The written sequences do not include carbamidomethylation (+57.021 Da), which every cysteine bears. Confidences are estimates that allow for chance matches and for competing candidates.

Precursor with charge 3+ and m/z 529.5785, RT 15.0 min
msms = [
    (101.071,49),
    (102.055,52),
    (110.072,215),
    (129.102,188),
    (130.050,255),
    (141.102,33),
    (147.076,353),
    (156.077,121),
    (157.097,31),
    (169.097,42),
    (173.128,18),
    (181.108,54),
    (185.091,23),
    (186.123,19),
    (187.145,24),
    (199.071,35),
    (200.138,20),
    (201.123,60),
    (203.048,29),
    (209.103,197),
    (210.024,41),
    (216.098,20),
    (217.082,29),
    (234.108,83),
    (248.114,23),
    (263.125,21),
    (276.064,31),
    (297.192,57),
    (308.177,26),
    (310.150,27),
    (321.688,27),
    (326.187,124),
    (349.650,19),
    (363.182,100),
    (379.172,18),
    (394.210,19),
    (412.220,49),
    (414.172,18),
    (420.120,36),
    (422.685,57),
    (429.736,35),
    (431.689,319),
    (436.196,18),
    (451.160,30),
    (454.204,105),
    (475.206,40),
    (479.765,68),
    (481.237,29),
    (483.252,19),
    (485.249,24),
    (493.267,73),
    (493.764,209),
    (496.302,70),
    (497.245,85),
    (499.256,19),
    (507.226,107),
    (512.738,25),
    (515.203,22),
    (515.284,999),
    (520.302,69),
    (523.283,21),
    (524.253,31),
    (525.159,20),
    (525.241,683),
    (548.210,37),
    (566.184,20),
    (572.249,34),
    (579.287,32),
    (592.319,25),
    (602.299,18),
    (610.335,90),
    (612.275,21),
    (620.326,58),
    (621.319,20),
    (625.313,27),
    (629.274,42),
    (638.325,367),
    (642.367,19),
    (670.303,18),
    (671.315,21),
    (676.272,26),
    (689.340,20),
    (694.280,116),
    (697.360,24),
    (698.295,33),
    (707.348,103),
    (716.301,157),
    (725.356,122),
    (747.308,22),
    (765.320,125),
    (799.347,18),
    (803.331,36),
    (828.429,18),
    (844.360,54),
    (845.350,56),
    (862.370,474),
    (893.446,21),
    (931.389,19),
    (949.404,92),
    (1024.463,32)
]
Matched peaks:
mz,ion
147.076,y1 +Q
234.108,y2 +S
451.160,y4 +CG
566.184,y5 +D
694.280,y6 +K
765.320,y7 +A
862.370,y8 +P
431.689,y8 2+
949.404,y9 +S
475.206,y9 2+
209.103,b2 +HA
310.150,b3 +T
454.204,b5 +SG
525.241,b6 +A
263.125,b6 2+
638.325,b7 +L
725.356,b8 +S
363.182,b8 2+
893.446,b10 +PA
130.050,y1-NH3
216.098,y2-H2O
217.082,y2-NH3
676.272,y6-H2O
747.308,y7-H2O
844.360,y8-H2O
845.350,y8-NH3
422.685,y8-H2O 2+
931.389,y9-H2O
379.172,b4-H2O
436.196,b5-H2O
507.226,b6-H2O
707.348,b8-H2O
181.108,a2
497.245,a6
610.335,a7
697.360,a8
141.102,internal PA-CO
157.097,internal SP-CO
169.097,internal PA
173.128,internal LS-CO
185.091,internal SP
200.138,internal AK
201.123,internal LS
276.064,internal DC
297.192,internal PAK
412.220,internal PAKD
420.120,internal DCGS
572.249,internal PAKDC
629.274,internal PAKDCG
101.071,Imm-Q
110.072,Imm-H
Sequences that fit:
1. HATSGALSPAKDCGSQ (0.99)
Elemental formula: C63H103N21O25S; Precursor error: -1.1 ppm; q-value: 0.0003; Order not fixed by the main ion series: H1-A2, S4-G5, C13-G14

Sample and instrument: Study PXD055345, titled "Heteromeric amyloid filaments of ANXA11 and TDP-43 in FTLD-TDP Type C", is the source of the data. The analysed material came from Homo sapiens. The sample: material: prefrontal cortex, sarkosyl-insoluble filament extract; clinical group: FTLD-TDP type C; extract: sarkosyl-insoluble, chymotrypsin digest; fraction: 1. The proteins were cleaved with chymotrypsin. Instrument and fragmentation method: Q Exactive Plus, HCD.